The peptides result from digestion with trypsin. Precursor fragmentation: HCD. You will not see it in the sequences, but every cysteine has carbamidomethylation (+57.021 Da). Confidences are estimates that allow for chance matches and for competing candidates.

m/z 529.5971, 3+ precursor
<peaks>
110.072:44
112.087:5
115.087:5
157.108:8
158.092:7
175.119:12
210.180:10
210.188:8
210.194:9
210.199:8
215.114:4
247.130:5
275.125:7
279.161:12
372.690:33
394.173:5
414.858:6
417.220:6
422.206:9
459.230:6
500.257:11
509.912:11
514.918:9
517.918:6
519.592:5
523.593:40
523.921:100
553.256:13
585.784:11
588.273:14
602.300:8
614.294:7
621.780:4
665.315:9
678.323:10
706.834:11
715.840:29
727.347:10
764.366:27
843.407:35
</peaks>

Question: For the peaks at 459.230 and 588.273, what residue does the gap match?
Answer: For a gap of 129.043, the match is glutamate (E), with residue mass 129.043.

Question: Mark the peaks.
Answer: immonium R-NH3 (112.087), y1-H2O (157.108), y1-NH3 (158.092), y1 (175.119), y2-NH3 (215.114), b6^2 (372.690), y4 (417.220), y9^2 (422.206), b4 (459.230), y10^2 (500.257), parent-H2O^3 (523.593), parent-NH3^3 (523.921), b11^2 (585.784), b5 (588.273), y6 (602.300), b12^2 (614.294), y13^2 (665.315), b13^2 (678.323), b14^2 (706.834), y14^2 (715.840), b6-NH3 (727.347), y9 (843.407)

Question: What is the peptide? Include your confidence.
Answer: RTSNERPGSGQGQGR
Match confidence: very strong
Other candidates: nothing close

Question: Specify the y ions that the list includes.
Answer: y1, y4, y6, y9, y10, y13 and y14.